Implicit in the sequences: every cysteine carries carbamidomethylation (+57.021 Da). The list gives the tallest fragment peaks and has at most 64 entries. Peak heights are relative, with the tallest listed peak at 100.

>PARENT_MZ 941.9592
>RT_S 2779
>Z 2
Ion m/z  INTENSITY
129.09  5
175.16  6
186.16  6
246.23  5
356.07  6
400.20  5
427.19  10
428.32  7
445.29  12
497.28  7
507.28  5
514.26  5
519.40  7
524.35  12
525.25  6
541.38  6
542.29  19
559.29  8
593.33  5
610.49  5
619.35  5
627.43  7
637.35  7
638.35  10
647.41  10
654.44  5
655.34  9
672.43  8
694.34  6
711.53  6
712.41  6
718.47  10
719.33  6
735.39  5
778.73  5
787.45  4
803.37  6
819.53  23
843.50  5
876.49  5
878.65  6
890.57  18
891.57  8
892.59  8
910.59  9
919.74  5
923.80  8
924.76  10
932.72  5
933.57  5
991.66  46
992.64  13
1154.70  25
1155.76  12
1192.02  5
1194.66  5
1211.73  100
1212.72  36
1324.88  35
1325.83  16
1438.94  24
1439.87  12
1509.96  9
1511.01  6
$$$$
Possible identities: {"TGTNANLGYTATAQCIAR": 0.99}
Precursor error: +1.9 ppm
From protein: Ubiquitin-conjugating enzyme subfamily protein (TGME49_278670, A0A125YHJ2)
Position in protein: 10-27
Residues the ladder does not order: T1-N4, C15-I16
Fragment annotation:
175.16 y1
246.23 y2
427.19 b5-18
445.29 b5
519.40 y4
541.38 b6-18
542.29 b6-17
559.29 b6
647.41 y5
654.44 b7-18
655.34 b7-17
672.43 b7
711.53 b8-18
712.41 b8-17
718.47 y6
719.33 y6 M+1
819.53 y7
890.57 y8
892.59 b9
991.66 y9
992.64 y9 M+1
1154.70 y10
1155.76 y10 M+1
1194.66 y11-17
1211.73 y11
1212.72 y11 M+1
1324.88 y12
1325.83 y12 M+1
1438.94 y13
1439.87 y13 M+1
1509.96 y14
1511.01 y14 M+1

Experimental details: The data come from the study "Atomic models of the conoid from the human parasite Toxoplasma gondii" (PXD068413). The sample analysed here came from Toxoplasma gondii. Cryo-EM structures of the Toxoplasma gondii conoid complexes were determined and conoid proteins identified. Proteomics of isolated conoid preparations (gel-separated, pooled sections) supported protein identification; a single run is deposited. Digestion protease: trypsin. Data acquired on Orbitrap Eclipse. Fragment masses are of low resolution, good to about 0.5 m/z.